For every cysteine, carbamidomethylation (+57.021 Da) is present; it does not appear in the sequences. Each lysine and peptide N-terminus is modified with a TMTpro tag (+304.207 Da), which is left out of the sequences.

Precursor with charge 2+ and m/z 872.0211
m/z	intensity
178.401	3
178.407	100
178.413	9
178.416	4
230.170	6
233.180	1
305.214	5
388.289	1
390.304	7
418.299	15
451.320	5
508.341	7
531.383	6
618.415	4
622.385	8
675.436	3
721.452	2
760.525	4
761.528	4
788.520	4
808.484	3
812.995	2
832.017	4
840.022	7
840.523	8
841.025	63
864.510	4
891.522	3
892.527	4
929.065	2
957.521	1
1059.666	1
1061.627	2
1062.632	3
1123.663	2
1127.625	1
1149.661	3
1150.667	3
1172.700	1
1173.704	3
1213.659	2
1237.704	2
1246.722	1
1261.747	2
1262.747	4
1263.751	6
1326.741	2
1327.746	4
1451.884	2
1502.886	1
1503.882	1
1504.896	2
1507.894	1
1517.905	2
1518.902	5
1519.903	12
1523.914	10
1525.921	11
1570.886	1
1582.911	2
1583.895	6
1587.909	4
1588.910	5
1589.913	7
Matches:
* ILSGIM[+15.9949]SVNGK [near certain, 99%]
Modified residues: oxidation on M6
Calculated mass: 1742.0257 Da
Error: +1.1 ppm
Cleavages seen: 10 of 10
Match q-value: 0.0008
Precursor neutral mass: 1742.028 Da
Cleavage: one end was not made by the enzyme
Stretches of unproven order: none
Fragment ions:
m/z 305.214: intact tag
m/z 390.304: a1
m/z 418.299: b1
m/z 451.320: y1
m/z 508.341: y2
m/z 531.383: b2
m/z 618.415: b3
m/z 622.385: y3
m/z 675.436: b4
m/z 721.452: y4
m/z 760.525: a5
m/z 788.520: b5
m/z 808.484: y5
m/z 840.022: p-CH4SO++
m/z 840.523: p-CH4SO++ iso1
m/z 891.522: y6-CH4SO
m/z 1061.627: y8-CH4SO
m/z 1261.747: y10-CH4SO

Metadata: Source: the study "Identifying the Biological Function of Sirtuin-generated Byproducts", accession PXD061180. organism=Homo sapiens. The sample: strain: HCT116; material: cell lysate; extract: soluble fraction after 48-58 °C heat gradient; multiplexed treatments: water control, O-acetyl-ADP-ribose, ADP-ribose, nicotinamide, NAD, AMP (1 mM each). Protein digestion was performed with trypsin. Which instrument and fragmentation? Orbitrap Fusion Lumos and HCD.